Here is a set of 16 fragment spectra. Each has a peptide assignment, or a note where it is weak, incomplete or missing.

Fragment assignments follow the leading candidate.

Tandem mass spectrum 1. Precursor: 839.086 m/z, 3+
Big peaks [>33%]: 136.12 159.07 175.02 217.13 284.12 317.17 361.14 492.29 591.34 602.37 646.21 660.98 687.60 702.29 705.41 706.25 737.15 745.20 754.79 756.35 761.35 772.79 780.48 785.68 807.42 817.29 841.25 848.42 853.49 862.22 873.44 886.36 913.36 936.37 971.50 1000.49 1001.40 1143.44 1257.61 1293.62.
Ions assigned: -
ID: no confident match

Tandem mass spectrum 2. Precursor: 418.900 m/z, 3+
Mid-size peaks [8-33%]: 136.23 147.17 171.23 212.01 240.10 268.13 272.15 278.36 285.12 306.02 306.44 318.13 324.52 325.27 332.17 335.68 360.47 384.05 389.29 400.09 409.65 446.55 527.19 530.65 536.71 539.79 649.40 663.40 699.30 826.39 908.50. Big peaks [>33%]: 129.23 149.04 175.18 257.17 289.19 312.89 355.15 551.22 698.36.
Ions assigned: -
ID: not identified

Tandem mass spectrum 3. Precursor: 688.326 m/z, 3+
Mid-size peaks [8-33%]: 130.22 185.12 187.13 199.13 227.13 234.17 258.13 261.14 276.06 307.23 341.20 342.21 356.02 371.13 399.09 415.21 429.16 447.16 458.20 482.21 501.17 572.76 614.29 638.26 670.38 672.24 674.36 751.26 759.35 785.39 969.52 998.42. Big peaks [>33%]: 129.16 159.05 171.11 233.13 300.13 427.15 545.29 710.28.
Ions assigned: {"y1-H2O": 129.16, "immonium W": 159.05, "b2": 258.13, "y2": 261.14, "y3-H2O": 300.13, "y4-H2O": 371.13, "y8++": 399.09, "b7++": 429.16, "b4": 501.17, "b5": 614.29, "y7": 710.28}
ID: EKENLGWDFFSSHPAGNK, probability 50%

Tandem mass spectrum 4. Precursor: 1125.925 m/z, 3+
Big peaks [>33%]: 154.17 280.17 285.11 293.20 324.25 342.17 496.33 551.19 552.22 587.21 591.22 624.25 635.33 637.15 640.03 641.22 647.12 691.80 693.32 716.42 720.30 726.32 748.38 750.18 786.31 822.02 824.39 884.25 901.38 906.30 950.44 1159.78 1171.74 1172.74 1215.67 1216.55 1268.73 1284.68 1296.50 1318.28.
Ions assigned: -
ID: not identified

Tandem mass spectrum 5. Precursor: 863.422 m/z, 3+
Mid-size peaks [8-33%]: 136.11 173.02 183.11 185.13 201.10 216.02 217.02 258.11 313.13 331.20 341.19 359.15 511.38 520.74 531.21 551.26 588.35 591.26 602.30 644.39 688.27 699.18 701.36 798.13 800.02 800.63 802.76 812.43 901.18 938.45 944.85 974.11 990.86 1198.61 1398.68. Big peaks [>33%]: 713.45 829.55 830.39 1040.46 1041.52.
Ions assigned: -
ID: no confident match

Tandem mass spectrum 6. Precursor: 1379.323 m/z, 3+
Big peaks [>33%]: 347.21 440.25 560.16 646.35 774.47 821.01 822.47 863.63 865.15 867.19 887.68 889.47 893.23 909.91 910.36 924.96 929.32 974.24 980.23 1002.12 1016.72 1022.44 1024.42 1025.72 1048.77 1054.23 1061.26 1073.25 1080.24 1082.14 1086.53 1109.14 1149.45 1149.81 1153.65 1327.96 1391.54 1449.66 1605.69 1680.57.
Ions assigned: -
ID: unassigned

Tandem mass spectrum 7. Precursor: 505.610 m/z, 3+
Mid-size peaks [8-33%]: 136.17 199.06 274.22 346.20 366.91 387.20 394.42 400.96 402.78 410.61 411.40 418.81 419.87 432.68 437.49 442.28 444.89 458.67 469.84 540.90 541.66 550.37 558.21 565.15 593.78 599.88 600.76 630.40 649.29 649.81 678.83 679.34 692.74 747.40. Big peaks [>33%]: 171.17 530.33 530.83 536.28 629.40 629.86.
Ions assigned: -
ID: unknown

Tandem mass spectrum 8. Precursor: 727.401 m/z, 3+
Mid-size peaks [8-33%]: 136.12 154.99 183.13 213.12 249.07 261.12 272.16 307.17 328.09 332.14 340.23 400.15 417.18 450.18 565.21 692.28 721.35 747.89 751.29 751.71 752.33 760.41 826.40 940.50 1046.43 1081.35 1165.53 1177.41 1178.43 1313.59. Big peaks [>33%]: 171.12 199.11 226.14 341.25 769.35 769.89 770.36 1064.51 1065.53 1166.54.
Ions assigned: -
ID: unidentified

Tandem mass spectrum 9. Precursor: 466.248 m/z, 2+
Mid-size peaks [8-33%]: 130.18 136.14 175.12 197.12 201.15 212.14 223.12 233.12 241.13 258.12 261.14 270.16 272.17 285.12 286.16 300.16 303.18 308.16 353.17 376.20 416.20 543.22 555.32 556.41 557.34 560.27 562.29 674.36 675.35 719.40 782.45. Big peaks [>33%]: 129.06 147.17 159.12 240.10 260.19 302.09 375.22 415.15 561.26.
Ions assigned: {"y1-H2O": 129.06, "y1": 147.17, "immonium W": 159.12, "b2-H2O": 240.10, "b2": 258.12, "y2": 260.19, "b3-H2O": 353.17, "y3": 375.22, "y3 13C": 376.20, "y4": 561.26, "y4 13C": 562.29, "y5": 674.36}
ID: EQLWDIK, probability 90%
PTMs: none; Bond coverage: 5 of 6; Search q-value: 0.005; Protein match: Carbamoyl phosphate synthase large chain (carB, Q110M4); Protein's organism: Trichodesmium erythraeum

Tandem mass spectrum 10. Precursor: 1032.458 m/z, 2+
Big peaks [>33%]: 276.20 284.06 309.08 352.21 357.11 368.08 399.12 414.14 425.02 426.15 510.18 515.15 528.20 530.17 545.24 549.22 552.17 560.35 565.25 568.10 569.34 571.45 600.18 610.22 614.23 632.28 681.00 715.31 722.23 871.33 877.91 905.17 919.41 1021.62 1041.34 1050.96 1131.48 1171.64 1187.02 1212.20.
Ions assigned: -
ID: no peptide assigned

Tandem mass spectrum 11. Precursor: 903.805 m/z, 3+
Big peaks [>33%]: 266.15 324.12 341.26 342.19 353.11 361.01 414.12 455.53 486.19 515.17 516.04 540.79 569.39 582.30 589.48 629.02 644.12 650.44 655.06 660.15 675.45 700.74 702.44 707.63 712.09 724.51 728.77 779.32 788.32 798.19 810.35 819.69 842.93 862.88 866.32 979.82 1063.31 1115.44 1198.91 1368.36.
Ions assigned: -
ID: no reliable match

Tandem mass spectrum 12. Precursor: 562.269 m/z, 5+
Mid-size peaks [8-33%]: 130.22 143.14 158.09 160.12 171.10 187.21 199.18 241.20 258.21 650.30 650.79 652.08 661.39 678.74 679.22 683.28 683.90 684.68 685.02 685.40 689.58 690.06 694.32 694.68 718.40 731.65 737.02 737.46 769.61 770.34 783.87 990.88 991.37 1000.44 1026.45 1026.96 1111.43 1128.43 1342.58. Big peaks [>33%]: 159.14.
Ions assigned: -
ID: no reliable match

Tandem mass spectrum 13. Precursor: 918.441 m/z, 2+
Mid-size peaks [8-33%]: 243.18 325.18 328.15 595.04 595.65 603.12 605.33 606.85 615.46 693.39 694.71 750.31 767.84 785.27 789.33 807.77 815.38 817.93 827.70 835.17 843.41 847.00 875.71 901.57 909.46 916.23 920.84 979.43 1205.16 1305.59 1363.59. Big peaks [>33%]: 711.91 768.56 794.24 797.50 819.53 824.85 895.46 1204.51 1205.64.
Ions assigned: {"y10++": 603.12, "y7": 815.38, "precursor-H2O++": 909.46, "y10": 1204.51, "y11": 1305.59}
ID: TGTTIGTPEYTAPEQNR, probability 60%

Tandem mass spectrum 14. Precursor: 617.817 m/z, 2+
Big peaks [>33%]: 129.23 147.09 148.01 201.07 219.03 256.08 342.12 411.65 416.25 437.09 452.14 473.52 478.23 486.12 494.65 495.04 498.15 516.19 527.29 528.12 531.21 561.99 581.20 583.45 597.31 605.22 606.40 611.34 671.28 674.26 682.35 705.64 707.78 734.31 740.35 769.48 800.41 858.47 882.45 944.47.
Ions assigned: -
ID: none found

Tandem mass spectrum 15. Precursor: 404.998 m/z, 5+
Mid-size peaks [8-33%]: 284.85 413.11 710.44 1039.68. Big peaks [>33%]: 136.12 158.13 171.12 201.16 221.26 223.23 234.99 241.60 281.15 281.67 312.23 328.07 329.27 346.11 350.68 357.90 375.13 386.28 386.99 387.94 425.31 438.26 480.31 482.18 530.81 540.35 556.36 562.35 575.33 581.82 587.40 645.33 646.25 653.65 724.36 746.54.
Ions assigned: -
ID: no confident match

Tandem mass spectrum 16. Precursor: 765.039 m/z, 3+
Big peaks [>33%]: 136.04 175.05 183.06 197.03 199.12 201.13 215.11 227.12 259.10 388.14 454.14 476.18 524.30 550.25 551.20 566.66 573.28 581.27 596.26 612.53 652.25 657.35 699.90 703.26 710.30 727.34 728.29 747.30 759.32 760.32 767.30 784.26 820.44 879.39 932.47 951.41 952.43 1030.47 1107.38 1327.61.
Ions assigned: -
ID: unassigned

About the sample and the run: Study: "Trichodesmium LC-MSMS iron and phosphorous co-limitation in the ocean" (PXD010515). Sample from Trichodesmium erythraeum IMS101. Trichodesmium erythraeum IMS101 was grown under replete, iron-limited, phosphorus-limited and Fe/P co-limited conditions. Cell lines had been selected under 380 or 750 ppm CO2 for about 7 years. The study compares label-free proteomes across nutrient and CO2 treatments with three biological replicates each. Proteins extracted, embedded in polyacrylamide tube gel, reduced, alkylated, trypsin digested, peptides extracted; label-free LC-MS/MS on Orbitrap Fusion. The sample: strain: IMS101. Enzymatic digestion was performed using trypsin. Instrument of acquisition: Orbitrap Fusion. Fragments were measured at unit resolution, so match them within 0.5 m/z.